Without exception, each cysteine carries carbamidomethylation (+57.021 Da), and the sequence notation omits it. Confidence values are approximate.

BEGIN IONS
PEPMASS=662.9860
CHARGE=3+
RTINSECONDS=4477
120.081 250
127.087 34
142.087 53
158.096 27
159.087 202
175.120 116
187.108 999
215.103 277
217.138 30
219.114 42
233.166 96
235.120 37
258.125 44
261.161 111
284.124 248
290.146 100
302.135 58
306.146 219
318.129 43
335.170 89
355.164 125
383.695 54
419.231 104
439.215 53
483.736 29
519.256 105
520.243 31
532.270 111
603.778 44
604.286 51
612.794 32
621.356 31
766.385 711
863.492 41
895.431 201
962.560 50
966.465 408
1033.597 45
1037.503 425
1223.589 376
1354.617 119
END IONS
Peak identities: [(187.108, "a2+"), (766.385, "y6+"), (1037.503, "y9+"), (966.465, "y8+"), (1223.589, "y10+"), (215.103, "b2+"), (120.081, "F immonium"), (284.124, "b3-H2O+"), (306.146, "internal-SAF"), (895.431, "y7+"), (355.164, "b4-H2O+"), (1354.617, "y11+"), (175.120, "y1+"), (532.270, "y4+"), (261.161, "internal-FL"), (519.256, "y9++"), (419.231, "internal-SAFL"), (290.146, "y2+"), (233.166, "internal-FL-CO"), (335.170, "y5++"), (302.135, "b3+"), (383.695, "y6++"), (439.215, "y7-H2O++"), (604.286, "y10-NH3++ isotope"), (603.778, "y10-NH3++"), (258.125, "y4-NH3++"), (318.129, "internal-MW"), (219.114, "internal-AF"), (235.120, "internal-PH"), (520.243, "b5+"), (483.736, "y8++")]
Putative IDs:
1. DVSAFLMWAAEPHLEDR [firm, 99%]
Formula: C89H131N23O27S
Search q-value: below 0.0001
Source protein: Cytochrome c1 (BruAb1_1530, Q57BX6)
Position in protein: 248-264
Protein's organism: Brucella abortus
Measured neutral mass: 1985.936 Da

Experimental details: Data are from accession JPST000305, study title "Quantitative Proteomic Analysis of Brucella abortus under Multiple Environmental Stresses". Origin (species): Brucella abortus. Sample details: strain: 104-M; material: cells. Digestion was done with trypsin. Instrument for these spectra: Q Exactive.